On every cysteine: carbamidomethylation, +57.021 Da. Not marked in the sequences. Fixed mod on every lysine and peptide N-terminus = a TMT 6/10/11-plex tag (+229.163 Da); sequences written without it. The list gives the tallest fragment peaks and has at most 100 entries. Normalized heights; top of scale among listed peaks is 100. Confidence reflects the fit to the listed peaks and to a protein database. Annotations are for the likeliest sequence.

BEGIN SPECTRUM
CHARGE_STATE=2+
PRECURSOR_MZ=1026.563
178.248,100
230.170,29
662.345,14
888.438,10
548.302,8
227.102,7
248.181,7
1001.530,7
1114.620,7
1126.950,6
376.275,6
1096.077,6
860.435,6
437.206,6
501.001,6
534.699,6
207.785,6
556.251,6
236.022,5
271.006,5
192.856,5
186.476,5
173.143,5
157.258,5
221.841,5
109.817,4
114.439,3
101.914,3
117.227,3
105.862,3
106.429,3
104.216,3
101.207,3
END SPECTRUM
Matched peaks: 230.170 whole tag | 376.275 y1 | 548.302 b4 | 662.345 b5 | 888.438 b7 | 1001.530 b8
Proposed peptides:
#1 FGGGNPELLTQM[Oxidation]VSK - probable
Mods: oxidation on M12 | Chemical formula: C85[13C]8H152N20[15N]2O27S | Share of listed intensity explained: 24% | Backbone bonds with an ion: 5 of 14 | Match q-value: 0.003 | From protein: Trifunctional enzyme subunit alpha, mitochondrial (HADHA, P40939) | Protein positions: 611-625 | Organism: Homo sapiens | Precursor neutral mass: 2051.111 Da

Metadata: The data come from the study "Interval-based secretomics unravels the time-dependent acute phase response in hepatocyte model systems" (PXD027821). The sample was obtained from Homo sapiens. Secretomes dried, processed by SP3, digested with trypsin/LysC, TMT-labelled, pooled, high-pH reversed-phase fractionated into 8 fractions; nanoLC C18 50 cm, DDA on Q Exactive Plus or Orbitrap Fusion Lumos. Experimental condition: material: secretome (cell culture supernatant). The proteins were cleaved with trypsin.